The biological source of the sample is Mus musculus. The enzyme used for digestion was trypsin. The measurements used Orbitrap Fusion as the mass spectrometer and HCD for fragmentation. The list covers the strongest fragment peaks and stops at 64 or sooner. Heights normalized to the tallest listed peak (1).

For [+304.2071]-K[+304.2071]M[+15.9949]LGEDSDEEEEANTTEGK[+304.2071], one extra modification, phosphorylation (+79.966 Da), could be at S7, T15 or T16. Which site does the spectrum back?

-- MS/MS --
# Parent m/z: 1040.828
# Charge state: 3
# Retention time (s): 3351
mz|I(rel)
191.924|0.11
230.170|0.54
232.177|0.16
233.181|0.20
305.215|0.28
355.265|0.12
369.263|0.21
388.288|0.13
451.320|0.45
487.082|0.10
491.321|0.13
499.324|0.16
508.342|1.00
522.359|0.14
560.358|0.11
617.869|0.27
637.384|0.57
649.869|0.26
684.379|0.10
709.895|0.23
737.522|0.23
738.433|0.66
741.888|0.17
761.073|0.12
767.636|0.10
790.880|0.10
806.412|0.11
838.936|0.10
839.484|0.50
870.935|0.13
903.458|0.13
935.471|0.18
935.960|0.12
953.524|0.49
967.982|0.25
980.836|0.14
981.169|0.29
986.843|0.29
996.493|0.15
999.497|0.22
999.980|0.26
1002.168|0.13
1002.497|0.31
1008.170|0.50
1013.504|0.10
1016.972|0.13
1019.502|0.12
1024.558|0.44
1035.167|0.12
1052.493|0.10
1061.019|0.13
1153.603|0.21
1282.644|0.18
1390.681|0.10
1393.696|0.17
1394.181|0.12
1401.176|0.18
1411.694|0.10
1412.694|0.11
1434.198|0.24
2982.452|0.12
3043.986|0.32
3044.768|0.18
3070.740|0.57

There is a fit between y(5) at 839.484, y(6) at 953.524 and y(7) at 1024.558 and S7, and none between y(5) at 839.484, y(6) at 953.524 and y(7) at 1024.558 and T15. When tested against y(4) at 738.433, y(5) at 839.484 and y(6) at 953.524, the placement at S7 holds and the placement at T16 does not. Assigned site S7: [+304.2071]-K[+304.2071]M[+15.9949]LGEDS[+79.9663]DEEEEANTTEGK[+304.2071].

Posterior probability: 99%
Identified fragments: 305.215 intact tag, 369.263 b(1)++, 451.320 y(1), 491.321 y(2)-NH3, 499.324 b(3)++, 508.342 y(2), 637.384 y(3), 649.869 b(6)++, 684.379 b(7)-H3PO4++, 737.522 b(1), 738.433 y(4), 741.888 b(8)-H3PO4++, 790.880 b(8)++, 806.412 b(9)-H3PO4++, 839.484 y(5), 870.935 b(10)-H3PO4++, 953.524 y(6), 999.980 b(12)-H3PO4++, 1008.170 precursor-H3PO4+++, 1019.502 precursor-CH4SO+++, 1024.558 y(7), 1153.603 y(8), 1282.644 y(9), 1411.694 y(10), 1412.694 y(10) iso1